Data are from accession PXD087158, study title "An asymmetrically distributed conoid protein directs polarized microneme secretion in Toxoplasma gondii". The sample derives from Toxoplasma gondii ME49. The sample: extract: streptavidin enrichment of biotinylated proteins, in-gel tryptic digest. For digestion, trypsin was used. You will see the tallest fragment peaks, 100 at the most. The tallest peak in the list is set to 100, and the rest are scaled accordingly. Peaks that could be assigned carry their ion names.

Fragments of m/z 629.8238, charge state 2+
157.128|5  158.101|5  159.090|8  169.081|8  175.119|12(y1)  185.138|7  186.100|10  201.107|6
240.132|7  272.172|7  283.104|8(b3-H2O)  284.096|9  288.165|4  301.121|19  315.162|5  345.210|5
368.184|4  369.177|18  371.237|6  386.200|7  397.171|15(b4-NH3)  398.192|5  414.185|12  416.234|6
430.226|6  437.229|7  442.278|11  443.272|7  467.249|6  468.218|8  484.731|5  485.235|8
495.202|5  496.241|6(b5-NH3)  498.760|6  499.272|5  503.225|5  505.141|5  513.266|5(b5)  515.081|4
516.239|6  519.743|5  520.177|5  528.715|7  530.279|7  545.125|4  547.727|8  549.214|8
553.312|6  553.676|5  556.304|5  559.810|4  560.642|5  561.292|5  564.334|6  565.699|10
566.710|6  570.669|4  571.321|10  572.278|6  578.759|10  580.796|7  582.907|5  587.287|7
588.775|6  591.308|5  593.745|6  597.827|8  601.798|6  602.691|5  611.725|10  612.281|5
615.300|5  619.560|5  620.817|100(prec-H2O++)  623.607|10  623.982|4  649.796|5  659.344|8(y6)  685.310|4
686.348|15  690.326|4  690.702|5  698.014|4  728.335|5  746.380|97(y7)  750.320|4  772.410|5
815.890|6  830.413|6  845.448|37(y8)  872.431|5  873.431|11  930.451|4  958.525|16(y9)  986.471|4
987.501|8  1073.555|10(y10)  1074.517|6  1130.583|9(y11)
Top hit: QGDLVSENAGLR, probability 99%
Theoretical neutral mass: 1257.6313 Da
Precursor mass error: +1.4 ppm
Matched intensity: 36%
Backbone bonds with an ion: 7 of 11
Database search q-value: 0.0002
Source protein: Leucine rich repeat protein (TGME49_313370, A0A125YQX7)
Protein's organism: Toxoplasma gondii
Measured neutral mass: 1257.633 Da
Probably mixed in: EKGEKDGGVGGWDEAVPR (3+, m/z 629.31): y2 272.172, y3 371.237, y4 442.278, y5 571.321, y6 686.348, y7 872.431, y9 986.471